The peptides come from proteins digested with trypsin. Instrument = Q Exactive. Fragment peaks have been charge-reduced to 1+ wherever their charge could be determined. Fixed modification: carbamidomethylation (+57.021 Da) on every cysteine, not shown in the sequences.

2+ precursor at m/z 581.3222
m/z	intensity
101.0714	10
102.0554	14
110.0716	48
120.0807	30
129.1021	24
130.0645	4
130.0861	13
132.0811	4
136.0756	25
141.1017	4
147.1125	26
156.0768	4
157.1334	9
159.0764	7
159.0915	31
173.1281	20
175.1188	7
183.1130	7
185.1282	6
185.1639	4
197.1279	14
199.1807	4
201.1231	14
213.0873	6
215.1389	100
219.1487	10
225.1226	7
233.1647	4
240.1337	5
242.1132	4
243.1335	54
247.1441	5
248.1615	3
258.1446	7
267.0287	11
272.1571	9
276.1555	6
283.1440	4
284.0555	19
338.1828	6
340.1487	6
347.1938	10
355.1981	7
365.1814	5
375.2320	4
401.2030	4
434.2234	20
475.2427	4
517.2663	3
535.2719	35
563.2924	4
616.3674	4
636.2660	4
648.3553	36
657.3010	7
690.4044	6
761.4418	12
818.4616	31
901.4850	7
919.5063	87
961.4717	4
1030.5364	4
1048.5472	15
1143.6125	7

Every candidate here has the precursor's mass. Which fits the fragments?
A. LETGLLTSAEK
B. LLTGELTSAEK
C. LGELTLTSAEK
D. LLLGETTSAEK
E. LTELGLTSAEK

Option A. How many b and y ions match? 12 for A, 7 for B, 7 for C, 6 for D and 9 for E.

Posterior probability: 99%
Interpreted peaks: imm E = 102.0554; y_1-H2O+ = 129.1021; y_1-NH3+ = 130.0861; y_1+ = 147.1125; TG internal = 159.0764; a_2+ = 215.1389; b_2-H2O+ = 225.1226; b_2+ = 243.1335; y_2-H2O+ = 258.1446; y_2+ = 276.1555; y_3+ = 347.1938; b_4+ = 401.2030; y_4+ = 434.2234; y_5-H2O+ = 517.2663; y_5+ = 535.2719; y_6+ = 648.3553; y_7+ = 761.4418; y_8+ = 818.4616; y_9+ = 919.5063; y_10-H2O+ = 1030.5364; y_10+ = 1048.5472